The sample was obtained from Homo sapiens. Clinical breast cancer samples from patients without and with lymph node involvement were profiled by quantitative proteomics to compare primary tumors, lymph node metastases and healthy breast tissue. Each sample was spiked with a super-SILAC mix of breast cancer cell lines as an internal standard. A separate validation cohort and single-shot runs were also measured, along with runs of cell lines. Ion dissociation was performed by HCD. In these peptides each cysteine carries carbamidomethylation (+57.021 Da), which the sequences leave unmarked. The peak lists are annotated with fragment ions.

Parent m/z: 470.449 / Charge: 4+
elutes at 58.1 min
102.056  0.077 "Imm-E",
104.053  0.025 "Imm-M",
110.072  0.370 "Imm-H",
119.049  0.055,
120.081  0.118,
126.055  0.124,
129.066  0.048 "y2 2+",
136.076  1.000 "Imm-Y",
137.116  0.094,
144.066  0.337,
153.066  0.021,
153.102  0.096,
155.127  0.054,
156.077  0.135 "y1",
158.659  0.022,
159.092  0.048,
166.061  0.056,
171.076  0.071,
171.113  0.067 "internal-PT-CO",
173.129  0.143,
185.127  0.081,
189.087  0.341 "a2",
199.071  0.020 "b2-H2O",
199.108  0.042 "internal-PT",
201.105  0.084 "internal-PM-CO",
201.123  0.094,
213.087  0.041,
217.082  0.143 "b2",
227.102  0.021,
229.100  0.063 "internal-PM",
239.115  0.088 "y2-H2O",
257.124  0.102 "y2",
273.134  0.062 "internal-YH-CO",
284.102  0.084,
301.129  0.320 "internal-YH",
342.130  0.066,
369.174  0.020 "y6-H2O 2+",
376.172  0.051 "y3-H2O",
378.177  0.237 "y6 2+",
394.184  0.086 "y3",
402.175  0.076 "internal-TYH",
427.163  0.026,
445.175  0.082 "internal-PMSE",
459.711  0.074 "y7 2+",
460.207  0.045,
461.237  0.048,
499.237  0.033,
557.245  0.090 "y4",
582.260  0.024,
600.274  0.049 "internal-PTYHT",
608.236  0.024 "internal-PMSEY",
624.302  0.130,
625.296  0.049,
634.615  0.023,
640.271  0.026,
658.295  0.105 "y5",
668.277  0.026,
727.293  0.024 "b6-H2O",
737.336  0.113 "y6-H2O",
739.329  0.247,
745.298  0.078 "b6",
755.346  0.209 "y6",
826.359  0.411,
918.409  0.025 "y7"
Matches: {"DTYHPMSEYPTYHTH": "99%"}
Elemental formula: C84H111N21O27S | Calculated mass: 1877.7679 Da | Share of listed intensity explained: 61% | Bonds covered: 9 of 14 | Protein's organism: Homo sapiens